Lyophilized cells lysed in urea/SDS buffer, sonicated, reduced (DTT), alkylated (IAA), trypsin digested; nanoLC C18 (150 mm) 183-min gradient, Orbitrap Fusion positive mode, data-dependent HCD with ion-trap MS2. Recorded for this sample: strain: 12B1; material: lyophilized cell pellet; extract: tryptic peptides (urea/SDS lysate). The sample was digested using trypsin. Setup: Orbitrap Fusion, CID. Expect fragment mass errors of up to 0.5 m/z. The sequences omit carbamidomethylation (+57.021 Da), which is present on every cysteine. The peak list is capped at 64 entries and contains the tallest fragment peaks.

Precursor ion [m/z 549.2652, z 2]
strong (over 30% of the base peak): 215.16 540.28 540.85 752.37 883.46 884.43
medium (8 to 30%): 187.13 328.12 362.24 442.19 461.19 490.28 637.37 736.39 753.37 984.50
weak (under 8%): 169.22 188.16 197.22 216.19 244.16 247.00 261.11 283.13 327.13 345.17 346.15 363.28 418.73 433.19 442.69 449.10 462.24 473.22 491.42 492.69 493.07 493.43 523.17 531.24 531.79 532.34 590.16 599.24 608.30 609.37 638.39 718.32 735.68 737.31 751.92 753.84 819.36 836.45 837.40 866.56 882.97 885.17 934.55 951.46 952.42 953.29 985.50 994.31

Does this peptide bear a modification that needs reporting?
None.

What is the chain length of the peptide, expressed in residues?
The peptide is 9 residues long.

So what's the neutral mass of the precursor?
It is 1096.516 Da, since (m/z − 1.00728) × 2 gives that value.

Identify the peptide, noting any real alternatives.
LTMDFQTNK, confident, 99%

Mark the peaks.
187.13 a2+, 197.22 b2-H2O+, 215.16 b2+, 244.16 y2-NH3+, 261.11 y2+, 328.12 b3-H2O+, 345.17 y3-NH3+, 362.24 y3+, 363.28 y3+ iso1, 442.19 y7++, 461.19 b4+, 462.24 b4+ iso1, 473.22 y4-NH3+, 490.28 y4+, 491.42 y4+ iso1, 492.69 y8++, 540.28 prec-H2O++, 608.30 b5+, 609.37 b5+ iso1, 637.37 y5+, 638.39 y5+ iso1, 718.32 b6-H2O+, 736.39 b6+, 737.31 b6+ iso1, 752.37 y6+, 753.37 y6+ iso1, 837.40 b7+, 883.46 y7+, 884.43 y7+ iso1, 951.46 b8+, 984.50 y8+, 985.50 y8+ iso1

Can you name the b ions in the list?
b2, b4, b5, b6, b7 and b8.

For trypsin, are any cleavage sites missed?
No, none.

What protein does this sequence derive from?
40S ribosomal protein S17 (AB1Y20_008200, A0AB34IVW9), residues 70 to 78.